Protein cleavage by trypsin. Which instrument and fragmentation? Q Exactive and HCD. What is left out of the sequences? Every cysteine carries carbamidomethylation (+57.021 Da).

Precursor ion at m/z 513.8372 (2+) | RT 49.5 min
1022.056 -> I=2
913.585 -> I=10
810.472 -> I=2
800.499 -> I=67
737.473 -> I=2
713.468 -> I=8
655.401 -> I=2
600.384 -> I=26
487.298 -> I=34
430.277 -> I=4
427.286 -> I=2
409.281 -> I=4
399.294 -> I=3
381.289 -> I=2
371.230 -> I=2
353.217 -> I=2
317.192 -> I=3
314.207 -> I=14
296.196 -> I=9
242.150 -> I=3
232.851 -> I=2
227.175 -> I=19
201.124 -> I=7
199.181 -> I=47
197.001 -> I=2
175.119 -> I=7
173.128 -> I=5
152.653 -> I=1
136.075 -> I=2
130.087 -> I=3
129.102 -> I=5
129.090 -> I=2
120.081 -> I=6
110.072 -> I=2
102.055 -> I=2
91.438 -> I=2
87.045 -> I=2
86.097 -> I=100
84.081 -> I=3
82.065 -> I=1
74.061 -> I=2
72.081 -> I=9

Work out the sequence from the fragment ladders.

Given a precursor m/z of 513.8372 and a charge of 2+, the neutral mass equals 1025.660 Da.

Reading the y ions from the C-terminus, with water plus a proton (19.018) as the start:
y1 175.119: +156.101 = R
y3 317.192: +142.073 = perhaps A + A
y4 430.277: +113.085 = L/I
y5 487.298: +57.021 = G
y6 600.384: +113.086 = L/I
y7 713.468: +113.084 = L/I
y8 800.499: +87.031 = S
y9 913.585: +113.086 = L/I
Step from the last y ion to MH+: 113.08 = L/I

b ladder, read from the N-terminal end, beginning with a proton (1.007):
b2 227.175: +226.168 = perhaps L/I + L/I
b3 314.207: +87.032 = S
b4 427.286: +113.079 = L/I

These singly charged ions give only part of the sequence: LLSLLGL<gap 142.073>R. Read L as L or I.

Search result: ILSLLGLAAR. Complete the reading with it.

142.073 = AA (calculated 142.074)
Whole peptide: calculated 1025.660 Da, measured 1025.660.

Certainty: 0.99
Peak annotations:
- 86.097: Imm-L/I
- 173.128: LS-CO internal
- 175.119: y1
- 199.181: a2
- 201.124: LS internal
- 227.175: b2
- 242.150: GLA internal
- 296.196: b3-H2O
- 314.207: b3
- 317.192: y3
- 371.230: SLLG internal
- 399.294: a4
- 409.281: b4-H2O
- 427.286: b4
- 430.277: y4
- 487.298: y5
- 600.384: y6
- 713.468: y7
- 800.499: y8
- 913.585: y9